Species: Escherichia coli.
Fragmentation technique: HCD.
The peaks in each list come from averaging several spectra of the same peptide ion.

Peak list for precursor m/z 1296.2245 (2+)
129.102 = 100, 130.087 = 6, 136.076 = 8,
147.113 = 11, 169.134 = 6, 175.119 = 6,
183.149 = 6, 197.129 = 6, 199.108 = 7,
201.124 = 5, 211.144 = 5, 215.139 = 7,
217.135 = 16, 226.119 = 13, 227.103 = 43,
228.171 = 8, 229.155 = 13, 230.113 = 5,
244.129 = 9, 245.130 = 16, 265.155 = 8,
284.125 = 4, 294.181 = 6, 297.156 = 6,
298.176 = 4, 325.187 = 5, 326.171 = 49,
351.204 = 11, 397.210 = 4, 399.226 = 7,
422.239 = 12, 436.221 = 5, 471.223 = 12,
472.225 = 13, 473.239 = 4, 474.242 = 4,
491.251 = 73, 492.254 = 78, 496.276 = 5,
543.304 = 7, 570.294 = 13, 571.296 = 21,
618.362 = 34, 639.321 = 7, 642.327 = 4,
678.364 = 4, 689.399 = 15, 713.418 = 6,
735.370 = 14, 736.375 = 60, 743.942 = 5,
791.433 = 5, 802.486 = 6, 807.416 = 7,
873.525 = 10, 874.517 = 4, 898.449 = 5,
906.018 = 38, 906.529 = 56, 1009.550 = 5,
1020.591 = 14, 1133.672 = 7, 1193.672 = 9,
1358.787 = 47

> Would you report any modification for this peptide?
Yes. Modification list: oxidation on M1.

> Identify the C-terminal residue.
Lysine, K.

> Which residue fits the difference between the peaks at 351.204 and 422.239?
Observed difference: 71.035. Matching residue: alanine (A). Residue mass: 71.037.

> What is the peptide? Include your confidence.
#1 M[+15.9949]VFELKQNVKPQLFALAPVAGFK: very strong, 99%

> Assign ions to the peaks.
y1-H2O 129.102; y1-NH3 130.087; y1 147.113; y2 294.181; PVAG internal 325.187; y3 351.204; y4 422.239; y6 618.362; y7 689.399; y14²⁺ 743.942; y8 802.486; y9 873.525; y9 isotope 874.517; y17-NH3²⁺ 906.018; y17-NH3²⁺ isotope 906.529; y10 1020.591; y11 1133.672; y13 1358.787

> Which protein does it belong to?
N-acetylmuramoyl-L-alanine amidase AmiC (amiC, P63883), residues 113 to 135.

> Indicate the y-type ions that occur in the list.
y1, y2, y3, y4, y6, y7, y8, y9, y10, y11, y13 and y14.

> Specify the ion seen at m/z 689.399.
m/z 689.399 represents y7, namely the last 7 residues (APVAGFK), charge 1+.